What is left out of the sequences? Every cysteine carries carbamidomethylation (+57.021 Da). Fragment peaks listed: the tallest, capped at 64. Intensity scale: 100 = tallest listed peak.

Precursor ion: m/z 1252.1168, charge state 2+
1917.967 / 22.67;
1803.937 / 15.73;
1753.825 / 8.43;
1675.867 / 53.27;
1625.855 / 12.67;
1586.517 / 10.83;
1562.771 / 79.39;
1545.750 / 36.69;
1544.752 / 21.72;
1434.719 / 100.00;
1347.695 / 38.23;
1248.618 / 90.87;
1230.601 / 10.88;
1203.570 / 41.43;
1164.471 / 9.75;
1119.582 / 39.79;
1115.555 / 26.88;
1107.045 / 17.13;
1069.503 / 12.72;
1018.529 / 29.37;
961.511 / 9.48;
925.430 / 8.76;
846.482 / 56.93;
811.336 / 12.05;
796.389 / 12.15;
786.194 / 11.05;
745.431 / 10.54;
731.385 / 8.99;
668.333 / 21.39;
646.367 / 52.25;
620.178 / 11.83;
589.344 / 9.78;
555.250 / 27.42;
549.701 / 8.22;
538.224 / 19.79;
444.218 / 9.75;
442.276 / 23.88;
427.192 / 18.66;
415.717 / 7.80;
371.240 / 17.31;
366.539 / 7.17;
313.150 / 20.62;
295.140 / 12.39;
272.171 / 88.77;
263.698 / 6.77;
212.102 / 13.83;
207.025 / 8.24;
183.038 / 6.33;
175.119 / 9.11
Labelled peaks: 175.119 (y1 +R), 272.171 (y2 +P), 371.240 (y3 +V), 442.276 (y4 +A), 589.344 (y5 +F), 646.367 (y6 +G), 745.431 (y7 +V), 846.482 (y8 +T), 961.511 (y9 +D), 1018.529 (y10 +G), 1119.582 (y11 +T), 1248.618 (y12 +E), 1347.695 (y13 +V), 1434.719 (y14 +S), 1562.771 (y15 +Q), 1675.867 (y16 +I), 1917.967 (y18 +NQ), 1115.555 (y21++ +PNT), 1069.503 (b9), 1230.601 (y12-H2O), 1545.750 (y15-NH3), 1107.045 (y21-NH3++), 811.336 (b7-NH3), 212.102 (internal PN), 295.140 (internal PNT-H2O), 313.150 (internal PNT), 427.192 (internal PNTN), 555.250 (internal PNTNQ), 668.333 (internal PNTNQI)
Peptide call: WSPNTNQIQSVETGDTVGFAVPR
Match confidence: very high, 99%
Precursor mass error: +2.0 ppm
Cleavages seen: 18 of 22
From protein: Regucalcin (RGN, A0A671YSJ5)
Residues: 44-66
Organism: Sparus aurata
Order not shown by the fragments: W1-S2, P3-T5, N6-Q7

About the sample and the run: The sample analysed here came from Sparus aurata. Conditions of this sample: material: liver; trial: hypoxia; time: 48 h. Proteins were cut into peptides with trypsin. The experiment used Q Exactive as its mass spectrometer.